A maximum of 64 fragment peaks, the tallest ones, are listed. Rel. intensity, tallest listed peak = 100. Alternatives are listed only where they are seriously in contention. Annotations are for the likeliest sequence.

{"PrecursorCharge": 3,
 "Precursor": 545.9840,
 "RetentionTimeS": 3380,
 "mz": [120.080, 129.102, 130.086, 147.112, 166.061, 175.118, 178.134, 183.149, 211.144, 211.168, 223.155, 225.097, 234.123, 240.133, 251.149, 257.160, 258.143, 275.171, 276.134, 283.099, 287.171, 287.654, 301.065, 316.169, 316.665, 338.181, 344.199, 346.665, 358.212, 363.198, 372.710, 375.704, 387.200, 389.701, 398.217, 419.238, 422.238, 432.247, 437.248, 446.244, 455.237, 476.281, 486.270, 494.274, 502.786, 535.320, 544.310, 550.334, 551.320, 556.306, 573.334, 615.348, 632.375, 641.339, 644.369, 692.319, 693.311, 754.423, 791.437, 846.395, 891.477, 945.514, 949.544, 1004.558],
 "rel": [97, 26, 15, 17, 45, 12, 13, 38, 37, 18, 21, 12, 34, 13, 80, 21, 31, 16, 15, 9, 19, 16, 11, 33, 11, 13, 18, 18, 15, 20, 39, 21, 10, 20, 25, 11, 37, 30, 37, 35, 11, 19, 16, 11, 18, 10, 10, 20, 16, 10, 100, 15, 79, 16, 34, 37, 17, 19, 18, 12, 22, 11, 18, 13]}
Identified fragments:
147.112 → y1
275.171 → y2
422.238 → y3
535.320 → y4
632.375 → y5
949.544 → y8
251.149 → b2
338.181 → b3
437.248 → b4
550.334 → b5
344.199 → b6++
372.710 → b7++
891.477 → b8
446.244 → b8++
1004.558 → b9
502.786 → b9++
129.102 → y1-H2O
130.086 → y1-NH3
257.160 → y2-H2O
258.143 → y2-NH3
615.348 → y5-NH3
419.238 → b4-H2O
223.155 → a2
183.149 → int(IP-CO)
211.144 → int(IP)
225.097 → int(HS)
276.134 → int(FQ)
358.212 → int(FIP)
455.237 → int(LHGF)
486.270 → int(PLFQ)
120.080 → immonium F
Shortlist:
* IHSVLHGFIPLFQK, probability 99%
Modified residues: none
Theoretical neutral mass: 1634.9297 Da
Intensity explained: 55%
Source protein: Transmembrane protein 40 (TMEM40, A0A8C0TGR4)
Protein positions: 178-191
Taxon: Canis lupus
Residues whose order the peaks leave open: I1-H2

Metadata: Species of origin: Canis lupus familiaris. Protease used: trypsin. MS used: Q Exactive.